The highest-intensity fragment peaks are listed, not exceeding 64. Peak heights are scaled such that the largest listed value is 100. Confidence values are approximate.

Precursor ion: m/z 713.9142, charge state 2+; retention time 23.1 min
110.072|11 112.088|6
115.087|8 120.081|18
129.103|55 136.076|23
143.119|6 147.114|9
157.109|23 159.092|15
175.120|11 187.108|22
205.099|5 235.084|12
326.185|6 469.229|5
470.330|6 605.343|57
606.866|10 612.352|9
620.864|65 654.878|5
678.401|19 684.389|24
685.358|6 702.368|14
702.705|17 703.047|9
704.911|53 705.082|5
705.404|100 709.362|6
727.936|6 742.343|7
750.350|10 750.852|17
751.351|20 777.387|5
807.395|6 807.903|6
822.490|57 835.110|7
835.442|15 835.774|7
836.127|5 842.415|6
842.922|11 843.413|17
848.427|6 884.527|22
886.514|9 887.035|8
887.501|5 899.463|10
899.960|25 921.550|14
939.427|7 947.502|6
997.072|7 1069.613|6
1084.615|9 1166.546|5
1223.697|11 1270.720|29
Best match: RPLLVAGDVYRPA
ID confidence: 99%
Modifications: none
Precursor mass error: +3.2 ppm
Intensity explained: 48%
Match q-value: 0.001
Neutral mass: 1425.814 Da
Peptide ends: one end was not made by the enzyme
Marked peaks: 187.108: y2, 605.343: y5, 777.387: y7, 848.427: y8, 947.502: y9, 1270.720: y12, 822.490: b8, 921.550: b9, 1084.615: b10, 620.864: b11^2, 326.185: y3-NH3, 702.368: y6-H2O, 1223.697: b11-NH3, 612.352: b11-NH3^2, 704.911: parent-H2O^2, 705.404: parent-NH3^2, 112.088: imm R-NH3, 136.076: imm Y

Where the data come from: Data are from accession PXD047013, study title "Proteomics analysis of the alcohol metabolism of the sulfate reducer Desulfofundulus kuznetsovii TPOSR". This one is from Desulfofundulus sp. TPOSR. Sample conditions: strain: TPOSR (DSM 110707); genome: GCF_011393055.1; material: cells; treatment: lactate (20 mM) as electron donor; time: mid-exponential phase. The proteins had been digested by trypsin. The instrument was Orbitrap Exploris 480, and the fragmentation method was HCD.